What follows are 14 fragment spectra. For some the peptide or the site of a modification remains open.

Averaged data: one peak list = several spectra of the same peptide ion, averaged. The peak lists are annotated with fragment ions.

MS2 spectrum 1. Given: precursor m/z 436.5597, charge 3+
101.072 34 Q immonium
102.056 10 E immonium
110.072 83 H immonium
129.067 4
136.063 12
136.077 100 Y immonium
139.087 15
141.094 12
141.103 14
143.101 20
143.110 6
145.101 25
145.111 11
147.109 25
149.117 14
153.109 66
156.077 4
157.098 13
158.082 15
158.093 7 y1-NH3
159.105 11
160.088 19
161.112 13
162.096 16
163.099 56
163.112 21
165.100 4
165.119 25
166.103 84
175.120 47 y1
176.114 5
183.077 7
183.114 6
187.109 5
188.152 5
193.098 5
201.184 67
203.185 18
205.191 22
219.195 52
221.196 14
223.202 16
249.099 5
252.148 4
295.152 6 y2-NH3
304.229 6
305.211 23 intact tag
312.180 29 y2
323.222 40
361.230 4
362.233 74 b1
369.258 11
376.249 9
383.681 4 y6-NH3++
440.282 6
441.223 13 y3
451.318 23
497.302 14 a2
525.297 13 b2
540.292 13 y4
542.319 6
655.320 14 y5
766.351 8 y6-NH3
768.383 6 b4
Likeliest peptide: [+304.2054]-GYQDVEHR, probability 99%

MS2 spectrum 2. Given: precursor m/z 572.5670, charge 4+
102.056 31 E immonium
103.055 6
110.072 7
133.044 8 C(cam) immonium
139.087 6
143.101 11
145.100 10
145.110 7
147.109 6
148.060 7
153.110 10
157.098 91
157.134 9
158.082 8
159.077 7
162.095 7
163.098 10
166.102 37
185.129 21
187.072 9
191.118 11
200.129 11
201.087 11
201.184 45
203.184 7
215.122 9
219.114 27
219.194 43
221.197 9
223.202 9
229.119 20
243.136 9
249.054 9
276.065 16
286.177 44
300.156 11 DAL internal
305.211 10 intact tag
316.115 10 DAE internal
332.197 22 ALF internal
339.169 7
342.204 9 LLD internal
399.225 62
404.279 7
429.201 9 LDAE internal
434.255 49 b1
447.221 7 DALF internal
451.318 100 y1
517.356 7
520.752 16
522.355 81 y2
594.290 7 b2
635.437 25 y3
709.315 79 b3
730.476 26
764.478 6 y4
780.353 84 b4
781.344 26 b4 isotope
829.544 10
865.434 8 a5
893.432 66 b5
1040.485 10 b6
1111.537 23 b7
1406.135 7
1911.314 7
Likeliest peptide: [+304.2054]-EC[+57.0215]DALFALLDAELAK[+304.2054], probability 99%

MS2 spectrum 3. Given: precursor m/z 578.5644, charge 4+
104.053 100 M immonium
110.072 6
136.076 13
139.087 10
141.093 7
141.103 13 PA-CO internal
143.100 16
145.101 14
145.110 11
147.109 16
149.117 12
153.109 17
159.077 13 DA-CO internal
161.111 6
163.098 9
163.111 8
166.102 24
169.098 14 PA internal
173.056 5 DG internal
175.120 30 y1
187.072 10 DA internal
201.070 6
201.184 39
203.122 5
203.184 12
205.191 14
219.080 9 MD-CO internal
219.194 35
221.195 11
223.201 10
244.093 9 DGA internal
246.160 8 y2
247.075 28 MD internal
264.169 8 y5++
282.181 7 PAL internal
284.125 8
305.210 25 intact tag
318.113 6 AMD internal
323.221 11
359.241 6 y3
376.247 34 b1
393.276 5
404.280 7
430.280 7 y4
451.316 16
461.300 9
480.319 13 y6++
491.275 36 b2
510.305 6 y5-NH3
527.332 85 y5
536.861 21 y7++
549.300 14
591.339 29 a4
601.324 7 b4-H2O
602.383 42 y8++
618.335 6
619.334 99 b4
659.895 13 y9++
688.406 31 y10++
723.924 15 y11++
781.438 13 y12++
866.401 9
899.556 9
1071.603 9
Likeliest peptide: [+304.2054]-ADGAMDAGN[+0.9840]MLK[+304.2054]PALAR, probability 99%

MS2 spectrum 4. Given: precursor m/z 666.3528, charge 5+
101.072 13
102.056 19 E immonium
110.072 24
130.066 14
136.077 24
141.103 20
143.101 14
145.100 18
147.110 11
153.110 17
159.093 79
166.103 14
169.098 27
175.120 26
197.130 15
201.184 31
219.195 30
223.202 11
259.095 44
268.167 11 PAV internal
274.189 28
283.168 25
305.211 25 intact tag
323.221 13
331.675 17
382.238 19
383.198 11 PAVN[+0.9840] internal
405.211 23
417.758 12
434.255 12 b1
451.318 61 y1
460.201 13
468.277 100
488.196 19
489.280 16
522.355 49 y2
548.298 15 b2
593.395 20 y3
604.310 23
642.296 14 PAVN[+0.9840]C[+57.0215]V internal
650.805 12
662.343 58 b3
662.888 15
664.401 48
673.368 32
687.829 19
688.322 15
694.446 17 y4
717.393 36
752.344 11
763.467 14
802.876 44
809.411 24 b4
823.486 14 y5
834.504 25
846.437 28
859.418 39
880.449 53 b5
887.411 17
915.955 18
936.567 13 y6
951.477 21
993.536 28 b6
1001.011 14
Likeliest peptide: [+304.2054]-ENNFALPAVN[+0.9840]C[+57.0215]VGTDSINAVLETAAK[+304.2054], probability 55%; alternatively [+304.2054]-ENNFALPAVNC[+57.0215]VGTDSIN[+0.9840]AVLETAAK[+304.2054], probability 35%
Positional isomers that this scan does not fully resolve.

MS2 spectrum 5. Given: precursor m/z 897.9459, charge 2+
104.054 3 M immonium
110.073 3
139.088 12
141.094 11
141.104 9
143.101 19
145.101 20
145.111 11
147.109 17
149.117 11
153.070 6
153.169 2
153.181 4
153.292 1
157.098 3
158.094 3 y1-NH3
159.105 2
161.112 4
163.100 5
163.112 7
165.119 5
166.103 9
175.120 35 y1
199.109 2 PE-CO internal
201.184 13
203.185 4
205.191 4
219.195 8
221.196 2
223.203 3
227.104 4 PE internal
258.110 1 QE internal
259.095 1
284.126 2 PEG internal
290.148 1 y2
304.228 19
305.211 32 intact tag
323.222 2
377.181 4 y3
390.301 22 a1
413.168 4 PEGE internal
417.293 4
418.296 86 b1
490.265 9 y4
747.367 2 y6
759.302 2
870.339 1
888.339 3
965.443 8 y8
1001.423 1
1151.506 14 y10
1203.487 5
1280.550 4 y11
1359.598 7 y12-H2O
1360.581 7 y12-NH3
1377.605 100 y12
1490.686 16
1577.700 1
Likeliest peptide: [+304.2054]-IPEGESMQELSDR, probability 99%

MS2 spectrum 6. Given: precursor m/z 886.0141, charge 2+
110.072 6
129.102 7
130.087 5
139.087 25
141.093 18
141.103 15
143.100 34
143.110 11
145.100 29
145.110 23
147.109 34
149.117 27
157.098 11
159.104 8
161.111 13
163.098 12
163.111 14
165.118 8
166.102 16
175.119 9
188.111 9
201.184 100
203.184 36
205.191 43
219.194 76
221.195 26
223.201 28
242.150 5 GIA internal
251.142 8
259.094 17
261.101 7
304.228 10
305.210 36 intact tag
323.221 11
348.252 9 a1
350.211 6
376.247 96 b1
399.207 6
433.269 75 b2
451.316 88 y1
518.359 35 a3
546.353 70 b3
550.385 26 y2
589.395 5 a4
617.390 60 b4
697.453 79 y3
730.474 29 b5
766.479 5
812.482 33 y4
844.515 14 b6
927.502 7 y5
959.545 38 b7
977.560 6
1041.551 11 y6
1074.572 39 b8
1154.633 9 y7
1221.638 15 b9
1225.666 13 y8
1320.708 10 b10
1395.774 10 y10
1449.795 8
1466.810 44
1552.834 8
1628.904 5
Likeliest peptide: [+304.2054]-AGIALNDN[+0.9840]FVK[+304.2054], probability 99%

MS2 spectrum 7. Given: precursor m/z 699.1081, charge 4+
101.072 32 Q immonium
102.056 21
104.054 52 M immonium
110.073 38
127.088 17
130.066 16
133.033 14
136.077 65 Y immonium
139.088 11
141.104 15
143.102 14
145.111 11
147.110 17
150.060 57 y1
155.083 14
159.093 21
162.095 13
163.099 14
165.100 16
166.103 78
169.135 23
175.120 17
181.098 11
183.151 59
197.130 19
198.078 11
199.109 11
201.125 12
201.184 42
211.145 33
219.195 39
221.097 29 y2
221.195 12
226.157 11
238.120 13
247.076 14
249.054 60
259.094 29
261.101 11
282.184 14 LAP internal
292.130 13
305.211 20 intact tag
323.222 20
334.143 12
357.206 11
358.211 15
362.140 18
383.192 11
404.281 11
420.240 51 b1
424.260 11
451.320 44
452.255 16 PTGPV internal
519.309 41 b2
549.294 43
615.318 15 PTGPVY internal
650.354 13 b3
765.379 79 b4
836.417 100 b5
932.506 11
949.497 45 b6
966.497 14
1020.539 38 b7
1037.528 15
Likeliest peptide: [+304.2054]-DVMDALAPTGPVYQAGTLSGNPIAM, probability 90%

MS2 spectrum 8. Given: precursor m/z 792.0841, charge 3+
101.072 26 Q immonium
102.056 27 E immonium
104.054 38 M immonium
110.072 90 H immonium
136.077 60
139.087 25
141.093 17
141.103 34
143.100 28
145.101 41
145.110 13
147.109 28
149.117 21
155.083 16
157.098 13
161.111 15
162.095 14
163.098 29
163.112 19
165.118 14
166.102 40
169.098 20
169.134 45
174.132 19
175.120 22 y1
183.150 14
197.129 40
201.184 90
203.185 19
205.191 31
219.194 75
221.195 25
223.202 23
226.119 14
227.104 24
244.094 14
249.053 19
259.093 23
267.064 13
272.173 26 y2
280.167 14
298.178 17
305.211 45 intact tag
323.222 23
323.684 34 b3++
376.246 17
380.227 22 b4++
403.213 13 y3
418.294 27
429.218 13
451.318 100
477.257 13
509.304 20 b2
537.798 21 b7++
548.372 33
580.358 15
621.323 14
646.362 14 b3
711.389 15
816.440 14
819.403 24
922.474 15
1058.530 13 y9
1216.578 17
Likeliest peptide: [+304.2054]-GFHLVTDEILN[+0.9840]QLADMPR, probability 90%

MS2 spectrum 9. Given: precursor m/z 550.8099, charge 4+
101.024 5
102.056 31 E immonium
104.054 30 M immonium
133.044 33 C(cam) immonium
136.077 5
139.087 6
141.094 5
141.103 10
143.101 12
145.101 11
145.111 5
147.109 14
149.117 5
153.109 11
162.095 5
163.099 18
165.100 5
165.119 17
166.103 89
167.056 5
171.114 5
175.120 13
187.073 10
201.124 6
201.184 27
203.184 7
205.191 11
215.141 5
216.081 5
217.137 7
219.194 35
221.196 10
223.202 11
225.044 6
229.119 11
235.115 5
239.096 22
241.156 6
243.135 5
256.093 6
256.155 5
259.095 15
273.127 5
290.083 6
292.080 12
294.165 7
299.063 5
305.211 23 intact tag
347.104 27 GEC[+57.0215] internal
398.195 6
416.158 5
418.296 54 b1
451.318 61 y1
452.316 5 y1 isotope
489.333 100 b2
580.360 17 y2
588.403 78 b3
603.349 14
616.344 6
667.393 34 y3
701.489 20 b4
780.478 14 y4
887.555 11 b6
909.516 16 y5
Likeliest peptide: [+304.2054]-IAVIGEC[+57.0215]MIELSEK[+304.2054], probability 99%

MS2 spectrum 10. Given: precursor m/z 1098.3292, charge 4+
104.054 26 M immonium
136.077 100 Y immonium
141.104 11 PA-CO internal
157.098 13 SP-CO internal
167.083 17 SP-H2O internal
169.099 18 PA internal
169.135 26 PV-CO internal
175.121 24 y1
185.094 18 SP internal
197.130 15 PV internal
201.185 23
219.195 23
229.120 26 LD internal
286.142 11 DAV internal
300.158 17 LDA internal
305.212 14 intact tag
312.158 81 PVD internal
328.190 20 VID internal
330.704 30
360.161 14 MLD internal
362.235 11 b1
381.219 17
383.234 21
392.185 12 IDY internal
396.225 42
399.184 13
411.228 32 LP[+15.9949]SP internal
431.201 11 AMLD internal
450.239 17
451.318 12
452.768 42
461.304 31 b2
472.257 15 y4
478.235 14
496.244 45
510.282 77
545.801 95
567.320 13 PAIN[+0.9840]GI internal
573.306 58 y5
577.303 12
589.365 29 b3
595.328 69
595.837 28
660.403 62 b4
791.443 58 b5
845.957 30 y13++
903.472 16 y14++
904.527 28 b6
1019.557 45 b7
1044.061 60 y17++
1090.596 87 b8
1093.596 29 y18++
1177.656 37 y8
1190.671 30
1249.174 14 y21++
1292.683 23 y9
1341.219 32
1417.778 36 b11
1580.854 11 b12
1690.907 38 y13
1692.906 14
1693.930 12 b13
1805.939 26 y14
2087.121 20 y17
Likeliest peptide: [+304.2054]-GVQAMLDAVIDYLP[+15.9949]SPVDVPAIN[+0.9840]GILDDGK[+304.2054]DTPAER, probability 80%; alternatively [+304.2054]-GVQAMLDAVIDYLPSP[+15.9949]VDVPAIN[+0.9840]GILDDGK[+304.2054]DTPAER, probability 20%
Positional isomers that this scan does not fully resolve.

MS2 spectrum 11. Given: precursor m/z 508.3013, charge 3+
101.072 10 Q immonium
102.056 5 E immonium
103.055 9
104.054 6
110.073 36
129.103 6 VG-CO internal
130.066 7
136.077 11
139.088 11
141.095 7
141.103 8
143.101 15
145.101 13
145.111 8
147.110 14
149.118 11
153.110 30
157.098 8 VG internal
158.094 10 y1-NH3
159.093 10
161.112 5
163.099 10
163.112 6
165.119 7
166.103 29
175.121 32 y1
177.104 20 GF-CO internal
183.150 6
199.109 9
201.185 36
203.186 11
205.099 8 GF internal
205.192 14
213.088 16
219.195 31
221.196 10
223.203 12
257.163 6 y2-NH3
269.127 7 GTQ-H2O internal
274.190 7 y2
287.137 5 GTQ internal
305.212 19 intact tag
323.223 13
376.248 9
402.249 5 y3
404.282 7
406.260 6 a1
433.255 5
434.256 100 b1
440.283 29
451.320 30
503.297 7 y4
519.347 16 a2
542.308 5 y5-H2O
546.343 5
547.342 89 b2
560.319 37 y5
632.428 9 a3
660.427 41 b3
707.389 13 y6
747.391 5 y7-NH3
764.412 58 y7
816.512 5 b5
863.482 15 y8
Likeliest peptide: [+304.2054]-ELLVGFGTQVR, probability 99%

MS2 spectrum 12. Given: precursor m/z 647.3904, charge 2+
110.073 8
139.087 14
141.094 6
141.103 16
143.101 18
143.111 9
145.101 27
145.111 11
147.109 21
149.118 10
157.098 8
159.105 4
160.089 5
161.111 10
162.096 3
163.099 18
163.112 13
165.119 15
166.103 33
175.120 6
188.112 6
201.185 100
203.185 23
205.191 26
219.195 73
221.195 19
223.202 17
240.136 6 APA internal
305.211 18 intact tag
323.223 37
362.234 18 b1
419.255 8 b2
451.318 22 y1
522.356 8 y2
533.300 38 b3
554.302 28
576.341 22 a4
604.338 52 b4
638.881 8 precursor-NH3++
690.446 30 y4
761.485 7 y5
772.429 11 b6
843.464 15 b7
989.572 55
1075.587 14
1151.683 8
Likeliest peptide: [+304.2054]-GGNAPAAK[+304.2054], probability 99%

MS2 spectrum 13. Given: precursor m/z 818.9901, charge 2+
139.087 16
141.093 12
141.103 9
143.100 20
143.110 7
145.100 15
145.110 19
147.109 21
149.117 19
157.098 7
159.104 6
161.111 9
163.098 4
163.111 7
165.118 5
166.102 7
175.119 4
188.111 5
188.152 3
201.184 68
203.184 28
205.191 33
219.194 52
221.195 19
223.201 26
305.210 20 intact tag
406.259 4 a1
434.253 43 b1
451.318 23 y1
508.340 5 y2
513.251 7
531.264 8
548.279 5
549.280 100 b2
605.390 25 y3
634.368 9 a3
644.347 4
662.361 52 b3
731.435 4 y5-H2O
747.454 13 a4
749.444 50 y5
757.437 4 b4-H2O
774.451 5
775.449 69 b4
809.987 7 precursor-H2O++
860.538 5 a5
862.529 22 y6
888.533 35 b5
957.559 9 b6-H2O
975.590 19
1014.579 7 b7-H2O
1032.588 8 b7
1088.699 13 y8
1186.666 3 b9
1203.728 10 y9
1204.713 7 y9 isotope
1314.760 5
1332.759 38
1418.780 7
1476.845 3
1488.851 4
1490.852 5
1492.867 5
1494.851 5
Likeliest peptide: [+304.2054]-EDLLISGPGK[+304.2054], probability 99%

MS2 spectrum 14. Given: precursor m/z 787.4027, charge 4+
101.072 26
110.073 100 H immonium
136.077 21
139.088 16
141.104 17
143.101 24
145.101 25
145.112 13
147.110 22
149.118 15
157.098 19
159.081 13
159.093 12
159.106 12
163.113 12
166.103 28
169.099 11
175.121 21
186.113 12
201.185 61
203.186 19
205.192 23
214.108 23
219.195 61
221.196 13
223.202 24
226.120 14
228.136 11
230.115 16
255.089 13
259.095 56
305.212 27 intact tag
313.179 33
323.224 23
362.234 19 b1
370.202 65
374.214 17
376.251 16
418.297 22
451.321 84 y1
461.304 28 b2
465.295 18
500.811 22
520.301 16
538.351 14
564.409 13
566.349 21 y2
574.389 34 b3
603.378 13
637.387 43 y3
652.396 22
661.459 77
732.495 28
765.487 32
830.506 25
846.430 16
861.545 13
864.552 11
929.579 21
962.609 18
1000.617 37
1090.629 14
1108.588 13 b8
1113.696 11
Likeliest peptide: [+304.2054]-GVLFNSGEFN[+0.9840]GLDHEAAFN[+0.9840]AIADK[+304.2054], probability 70%; alternatively [+304.2054]-GVLFN[+0.9840]SGEFN[+0.9840]GLDHEAAFNAIADK[+304.2054], probability 15%
Positional isomers that this scan does not fully resolve.

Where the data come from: Material from Escherichia coli was analysed. Note that fragmentation was by HCD.